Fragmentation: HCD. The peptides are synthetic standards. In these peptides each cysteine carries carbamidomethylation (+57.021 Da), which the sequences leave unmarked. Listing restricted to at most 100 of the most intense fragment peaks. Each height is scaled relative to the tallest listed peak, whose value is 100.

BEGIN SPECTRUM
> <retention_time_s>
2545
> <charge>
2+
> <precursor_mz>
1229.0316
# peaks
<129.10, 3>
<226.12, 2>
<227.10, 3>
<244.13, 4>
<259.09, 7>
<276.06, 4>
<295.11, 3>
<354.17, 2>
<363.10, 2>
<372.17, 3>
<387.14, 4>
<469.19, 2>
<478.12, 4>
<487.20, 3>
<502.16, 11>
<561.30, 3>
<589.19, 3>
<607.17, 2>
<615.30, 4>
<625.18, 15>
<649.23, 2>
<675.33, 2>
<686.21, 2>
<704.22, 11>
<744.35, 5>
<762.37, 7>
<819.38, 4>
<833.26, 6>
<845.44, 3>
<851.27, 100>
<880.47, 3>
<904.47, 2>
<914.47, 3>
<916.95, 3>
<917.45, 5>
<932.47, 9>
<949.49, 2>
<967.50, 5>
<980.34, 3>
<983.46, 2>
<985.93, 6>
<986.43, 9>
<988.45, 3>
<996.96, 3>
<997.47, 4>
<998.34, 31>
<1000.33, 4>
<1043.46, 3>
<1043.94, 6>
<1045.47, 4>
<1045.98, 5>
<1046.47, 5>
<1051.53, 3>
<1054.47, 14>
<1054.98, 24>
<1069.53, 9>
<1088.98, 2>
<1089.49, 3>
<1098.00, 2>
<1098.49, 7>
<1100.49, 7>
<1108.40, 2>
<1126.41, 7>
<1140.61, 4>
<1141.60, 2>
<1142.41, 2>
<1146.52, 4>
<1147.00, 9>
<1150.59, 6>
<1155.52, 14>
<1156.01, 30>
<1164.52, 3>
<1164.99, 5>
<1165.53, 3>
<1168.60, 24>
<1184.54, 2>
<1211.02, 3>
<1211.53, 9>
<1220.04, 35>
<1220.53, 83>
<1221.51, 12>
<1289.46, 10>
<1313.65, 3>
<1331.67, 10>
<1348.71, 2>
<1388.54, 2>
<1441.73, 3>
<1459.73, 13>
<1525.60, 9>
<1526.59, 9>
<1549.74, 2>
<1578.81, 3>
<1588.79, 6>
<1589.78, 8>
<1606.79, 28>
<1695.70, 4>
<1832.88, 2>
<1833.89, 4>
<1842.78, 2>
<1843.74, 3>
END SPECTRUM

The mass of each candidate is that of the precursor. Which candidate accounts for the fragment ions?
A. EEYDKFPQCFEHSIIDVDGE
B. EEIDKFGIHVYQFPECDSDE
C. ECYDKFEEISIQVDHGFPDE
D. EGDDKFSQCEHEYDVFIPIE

B; EEIDKFGIHVYQFPECDSDE. Matched fragment ions of the b and y series: 3 for A, 30 for B, 4 for C and 2 for D.

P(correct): 0.99
Identified fragments:
internal-PE 227.10
internal-DK 244.13
b2 259.09
internal-CD 276.06
b3-18 354.17
internal-CDS 363.10
b3 372.17
internal-PEC 387.14
b4-18 469.19
internal-CDSD 478.12
b4 487.20
internal-PECD 502.16
internal-PECDS 589.19
y5-18 607.17
b5 615.30
y5 625.18
internal-PECDSD 704.22
b6-18 744.35
b6 762.37
b7 819.38
y7-18 833.26
y7 851.27
b8-18 914.47
b15(2+) 916.95
b15(2+) iso1 917.45
b8 932.47
y8-18 980.34
y16(2+) 985.93
y16(2+) iso1 986.43
b16-17(2+) 988.45
b16(2+) 996.96
y8 998.34
y17(2+) 1043.46
b17-18(2+) 1045.47
b17-17(2+) 1045.98
b9-18 1051.53
b17(2+) 1054.47
b17(2+) iso1 1054.98
b9 1069.53
b18-18(2+) 1088.98
b18-17(2+) 1089.49
b18(2+) 1098.00
y9-18 1108.40
y9 1126.41
a10 1140.61
b19-18(2+) 1146.52
b19-17(2+) 1147.00
b10-18 1150.59
b19(2+) 1155.52
y19-17(2+) 1156.01
y19(2+) 1164.52
b10 1168.60
precursor-18(2+) 1220.04
precursor-17(2+) 1220.53
y10 1289.46
b11-18 1313.65
b11 1331.67
y11 1388.54
b12-18 1441.73
b12 1459.73
y12 1525.60
y12 iso1 1526.59
b13-18 1588.79
b13-17 1589.78
b13 1606.79
y14 1695.70
b15 1832.88
b15 iso1 1833.89
y15 1842.78